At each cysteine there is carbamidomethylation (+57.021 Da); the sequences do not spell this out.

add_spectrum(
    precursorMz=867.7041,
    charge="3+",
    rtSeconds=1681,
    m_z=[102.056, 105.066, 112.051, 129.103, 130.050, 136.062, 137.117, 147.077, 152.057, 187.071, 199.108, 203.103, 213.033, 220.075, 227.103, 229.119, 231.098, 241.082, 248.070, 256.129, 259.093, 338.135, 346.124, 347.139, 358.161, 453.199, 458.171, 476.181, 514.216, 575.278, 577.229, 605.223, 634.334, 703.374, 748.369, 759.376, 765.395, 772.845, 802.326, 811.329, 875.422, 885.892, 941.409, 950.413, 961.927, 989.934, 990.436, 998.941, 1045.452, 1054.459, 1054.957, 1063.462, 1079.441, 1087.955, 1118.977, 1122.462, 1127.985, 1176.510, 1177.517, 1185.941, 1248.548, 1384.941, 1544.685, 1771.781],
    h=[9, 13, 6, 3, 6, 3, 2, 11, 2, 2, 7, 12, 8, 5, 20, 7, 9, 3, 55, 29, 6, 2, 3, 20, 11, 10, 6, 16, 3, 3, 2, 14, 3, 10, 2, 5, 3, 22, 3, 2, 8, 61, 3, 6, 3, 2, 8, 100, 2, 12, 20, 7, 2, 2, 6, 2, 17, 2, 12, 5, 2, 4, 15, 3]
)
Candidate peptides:
* SCVEEPEPEPEAAEGDGDKKGNAEG | confident, 99%
Modified residues: only the fixed ones | Molecular formula: C104H161N29O47S | Precursor mass error: +3.2 ppm
Annotation: imm(E) = 102.056, y2-18 = 187.071, int EP-28 = 199.108, a2 = 220.075, int EP = 227.103, int VE = 229.119, int EE-28 = 231.098, int EE-18 = 241.082, b2 = 248.070, int EE = 259.093, b3 = 347.139, int VEE = 358.161, int EPEP = 453.199, b4-18 = 458.171, b4 = 476.181, y6 = 575.278, a5 = 577.229, b5 = 605.223, y7 = 703.374, y16^2+ = 772.845, y9 = 875.422, y18^2+ = 885.892, y19-18^2+ = 941.409, y19^2+ = 950.413, y20-18^2+ = 989.934, y20^2+ = 998.941, y21-18^2+ = 1054.459, y21-17^2+ = 1054.957, y21^2+ = 1063.462, y22-18^2+ = 1118.977, y22^2+ = 1127.985, y12 = 1176.510, y23^2+ = 1177.517, y16 = 1544.685

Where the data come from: Organism(s): Homo sapiens. Sample conditions: strain: SH-SY5Y; material: cells; genotype: tetracycline-inducible TrkA expression, induced; treatment: NGF with and without cycloheximide, unstimulated control (SILAC mix); method: Q Exactive, triple SILAC labelling; extract: phosphopeptides, SCX fractionation and TiO2 enrichment; silac time points: 0 min, 120 min, 120 min with cycloheximide; fraction: SCX S03_S04_S05_S06. Fragment ions were generated by HCD.